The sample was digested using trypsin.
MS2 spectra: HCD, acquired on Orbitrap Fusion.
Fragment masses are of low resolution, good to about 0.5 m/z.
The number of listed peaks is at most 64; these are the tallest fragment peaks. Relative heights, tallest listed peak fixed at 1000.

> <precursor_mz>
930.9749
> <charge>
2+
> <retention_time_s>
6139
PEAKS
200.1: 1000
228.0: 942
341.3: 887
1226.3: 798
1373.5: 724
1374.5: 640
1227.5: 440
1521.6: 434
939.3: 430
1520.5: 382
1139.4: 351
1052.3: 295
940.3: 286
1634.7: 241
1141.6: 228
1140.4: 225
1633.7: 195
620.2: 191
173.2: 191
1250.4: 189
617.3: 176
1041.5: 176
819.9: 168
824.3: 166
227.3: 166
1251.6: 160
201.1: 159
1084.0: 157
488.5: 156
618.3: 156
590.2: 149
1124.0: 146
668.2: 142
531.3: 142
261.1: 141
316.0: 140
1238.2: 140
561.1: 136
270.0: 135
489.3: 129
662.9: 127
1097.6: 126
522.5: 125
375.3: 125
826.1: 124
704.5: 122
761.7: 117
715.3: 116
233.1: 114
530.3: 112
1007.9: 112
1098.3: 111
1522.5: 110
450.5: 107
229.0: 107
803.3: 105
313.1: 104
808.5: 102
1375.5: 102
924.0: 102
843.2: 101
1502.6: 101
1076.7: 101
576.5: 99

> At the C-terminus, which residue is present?
Lysine [K].

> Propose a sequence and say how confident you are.
NILFFSSIDSTNDFLK - high

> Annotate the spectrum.
200.1 a2+, 228.0 b2+, 313.1 a3+, 341.3 b3+, 617.3 b5-H2O+, 808.5 y14-H2O++, 824.3 y7+, 939.3 y8+, 940.3 y8+ iso1, 1052.3 y9+, 1139.4 y10+, 1140.4 y10+ iso1, 1226.3 y11+, 1227.5 y11+ iso1, 1373.5 y12+, 1374.5 y12+ iso1, 1502.6 y13-H2O+, 1520.5 y13+, 1521.6 y13+ iso1, 1633.7 y14+, 1634.7 y14+ iso1

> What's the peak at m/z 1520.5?
The signal at m/z 1520.5 is annotated y13+: the last 13 residues (FFSSIDSTNDFLK), charge 1+.